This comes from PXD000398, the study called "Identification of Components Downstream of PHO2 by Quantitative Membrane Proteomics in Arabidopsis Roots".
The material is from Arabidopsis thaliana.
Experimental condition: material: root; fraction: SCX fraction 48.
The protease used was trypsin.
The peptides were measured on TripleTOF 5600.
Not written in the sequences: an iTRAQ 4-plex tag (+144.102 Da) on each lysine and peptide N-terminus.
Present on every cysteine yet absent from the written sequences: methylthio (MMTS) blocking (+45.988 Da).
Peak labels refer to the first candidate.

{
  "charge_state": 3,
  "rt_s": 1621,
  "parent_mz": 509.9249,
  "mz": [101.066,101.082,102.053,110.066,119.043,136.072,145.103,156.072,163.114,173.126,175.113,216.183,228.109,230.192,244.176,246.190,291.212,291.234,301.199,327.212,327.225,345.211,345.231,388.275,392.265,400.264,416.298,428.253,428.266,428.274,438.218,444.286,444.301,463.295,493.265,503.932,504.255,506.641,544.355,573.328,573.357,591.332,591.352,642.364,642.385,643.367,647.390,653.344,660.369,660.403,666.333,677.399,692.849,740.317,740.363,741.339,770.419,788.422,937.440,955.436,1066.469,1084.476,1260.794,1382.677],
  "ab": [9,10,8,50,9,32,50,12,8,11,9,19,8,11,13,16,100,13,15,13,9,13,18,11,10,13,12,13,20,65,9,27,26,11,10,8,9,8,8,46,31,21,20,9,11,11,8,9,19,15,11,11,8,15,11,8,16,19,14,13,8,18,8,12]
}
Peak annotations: {"a1+": 216.183, "b1+": 244.176, "y1+": 291.212, "b2-H2O+": 327.212, "b2+": 345.231, "a3+": 416.298, "y2+": 428.274, "b3+": 444.301, "p-NH3+++": 504.255, "b4+": 573.328, "y3+": 591.332, "b5-H2O+": 642.364, "b5+": 660.369, "b6-H2O+": 770.419, "b6+": 788.422, "b7+": 937.440, "y6+": 955.436, "y7-H2O+": 1066.469, "y7+": 1084.476}
Peptide matches:
* VTVESQCYHK | 99%
Precursor mass error: +4.2 ppm | Bonds covered: 9 of 9 | From protein: LIM domain-containing protein WLIM2a (WLIN2A, O04193) | Location: 122-131 | Measured neutral mass: 1526.753 Da